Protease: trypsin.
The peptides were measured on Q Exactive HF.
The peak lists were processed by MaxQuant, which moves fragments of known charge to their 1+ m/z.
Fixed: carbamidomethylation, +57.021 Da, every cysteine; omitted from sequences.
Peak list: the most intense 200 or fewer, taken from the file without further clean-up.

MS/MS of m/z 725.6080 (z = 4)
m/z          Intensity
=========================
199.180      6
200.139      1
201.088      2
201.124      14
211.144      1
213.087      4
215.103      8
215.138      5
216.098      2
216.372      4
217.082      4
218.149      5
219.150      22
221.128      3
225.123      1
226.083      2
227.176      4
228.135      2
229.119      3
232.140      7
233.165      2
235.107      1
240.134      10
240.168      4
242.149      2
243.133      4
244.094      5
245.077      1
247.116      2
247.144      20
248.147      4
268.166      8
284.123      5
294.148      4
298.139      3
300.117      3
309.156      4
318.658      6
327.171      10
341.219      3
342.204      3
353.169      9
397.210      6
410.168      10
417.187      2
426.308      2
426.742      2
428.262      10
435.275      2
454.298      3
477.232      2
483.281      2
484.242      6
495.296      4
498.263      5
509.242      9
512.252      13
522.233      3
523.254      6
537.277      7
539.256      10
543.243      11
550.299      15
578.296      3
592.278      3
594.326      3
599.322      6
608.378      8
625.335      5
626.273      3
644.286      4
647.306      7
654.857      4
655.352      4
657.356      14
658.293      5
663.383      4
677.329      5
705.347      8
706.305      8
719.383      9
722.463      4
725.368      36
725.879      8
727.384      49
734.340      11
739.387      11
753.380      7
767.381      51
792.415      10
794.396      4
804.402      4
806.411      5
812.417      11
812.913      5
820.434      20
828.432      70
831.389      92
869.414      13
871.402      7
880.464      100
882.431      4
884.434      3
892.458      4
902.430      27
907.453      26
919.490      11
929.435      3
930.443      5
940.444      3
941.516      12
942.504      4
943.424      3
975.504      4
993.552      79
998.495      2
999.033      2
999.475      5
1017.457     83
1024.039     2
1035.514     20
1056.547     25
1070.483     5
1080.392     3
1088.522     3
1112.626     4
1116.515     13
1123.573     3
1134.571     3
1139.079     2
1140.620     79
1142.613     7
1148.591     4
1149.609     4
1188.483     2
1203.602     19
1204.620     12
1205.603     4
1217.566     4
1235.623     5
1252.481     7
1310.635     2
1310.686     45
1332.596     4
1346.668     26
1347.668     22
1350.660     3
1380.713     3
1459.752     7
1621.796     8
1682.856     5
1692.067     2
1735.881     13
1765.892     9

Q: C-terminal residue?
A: Residue: lysine (K).

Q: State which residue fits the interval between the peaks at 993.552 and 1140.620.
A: The step is 147.068; phenylalanine (F) has residue mass 147.068 and matches it.

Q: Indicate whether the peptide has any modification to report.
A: No.

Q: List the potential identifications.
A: RDHSTGLLLFPAASTDTVDAPSYSSYK
Probability: 99%

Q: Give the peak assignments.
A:
199.180  internal LL-CO
201.124  internal TV
215.103  internal VD
217.082  internal TD
227.176  internal LL
240.134  internal PAA
284.123  internal DAP
397.210  y3+
484.242  y4+
543.243  internal PAASTD
647.306  y5+
654.857  b12++
658.293  y12-NH3++
734.340  y6+
739.387  a7+
767.381  b7+
831.389  y7+
871.402  y17-H2O++
880.464  b8+
892.458  b17++
902.430  y8+
993.552  b9+
1017.457  y9+
1112.626  a10+
1116.515  y10+
1123.573  y21++
1140.620  b10+
1217.566  y11+
1332.596  y12+
1682.856  b16+
1765.892  b17-H2O+